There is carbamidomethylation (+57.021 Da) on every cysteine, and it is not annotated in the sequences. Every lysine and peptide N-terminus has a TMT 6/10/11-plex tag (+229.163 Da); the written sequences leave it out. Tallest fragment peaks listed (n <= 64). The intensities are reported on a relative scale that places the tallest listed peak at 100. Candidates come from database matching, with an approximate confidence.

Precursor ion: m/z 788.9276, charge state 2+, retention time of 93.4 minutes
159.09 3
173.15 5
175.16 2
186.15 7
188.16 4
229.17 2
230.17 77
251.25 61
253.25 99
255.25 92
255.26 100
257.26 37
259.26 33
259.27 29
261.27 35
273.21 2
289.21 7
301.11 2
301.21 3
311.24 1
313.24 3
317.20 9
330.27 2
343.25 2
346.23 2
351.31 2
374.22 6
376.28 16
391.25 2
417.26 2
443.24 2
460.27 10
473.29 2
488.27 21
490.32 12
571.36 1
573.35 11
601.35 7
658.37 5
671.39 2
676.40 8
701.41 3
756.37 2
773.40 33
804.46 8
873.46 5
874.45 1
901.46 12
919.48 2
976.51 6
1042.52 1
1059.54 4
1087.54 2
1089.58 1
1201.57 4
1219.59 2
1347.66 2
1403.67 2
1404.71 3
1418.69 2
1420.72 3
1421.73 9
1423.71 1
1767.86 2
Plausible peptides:
1) SGNLGDQWNK: 0.99
PTMs: only the fixed ones
Error: -0.3 ppm
Share of listed intensity explained: 32%
Bonds covered: 9 of 9
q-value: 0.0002
Observed mass: 1575.841 Da
Order not shown by the fragments: none
Fragment matches:
159.09  immonium W
230.17  tag ion
289.21  a1
301.11  int. GDQ
317.20  b1
346.23  a2
374.22  b2
376.28  y1
460.27  a3
473.29  y2-NH3
488.27  b3
490.32  y2
573.35  a4
601.35  b4
658.37  b5
676.40  y3
756.37  b6-NH3
773.40  b6
804.46  y4
873.46  a7
901.46  b7
919.48  y5
976.51  y6
1059.54  a8
1087.54  b8
1089.58  y7

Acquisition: The analysed material came from Mytilus galloprovincialis. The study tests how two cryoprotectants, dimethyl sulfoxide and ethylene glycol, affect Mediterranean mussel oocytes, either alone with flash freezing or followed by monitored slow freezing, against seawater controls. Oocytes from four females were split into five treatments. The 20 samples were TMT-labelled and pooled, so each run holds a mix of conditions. Sample details: material: oocytes; multiplexed conditions: seawater control, DMSO 1.5 M, ethylene glycol 1.5 M, each cryoprotectant with flash freezing or monitored slow freezing; fraction: 5. Peptides were generated by digestion with trypsin. MS/MS acquired on LTQ Orbitrap Elite.